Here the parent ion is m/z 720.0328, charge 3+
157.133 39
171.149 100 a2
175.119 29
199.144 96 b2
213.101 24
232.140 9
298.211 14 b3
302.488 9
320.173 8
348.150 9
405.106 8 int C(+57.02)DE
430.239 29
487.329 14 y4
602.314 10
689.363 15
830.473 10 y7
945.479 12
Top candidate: VVVVAC(+57.02)DEAGNVDLDDLRAK
ID confidence: toss-up, 60%
Could also be: something else - toss-up, 40%
Observed mass: 2157.077 Da

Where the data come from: Sample organism: Microbacterium sp. LEw-1055. Sample conditions: strain: Viu22. Digestion protease: trypsin. Acquisition was done on Q Exactive HF.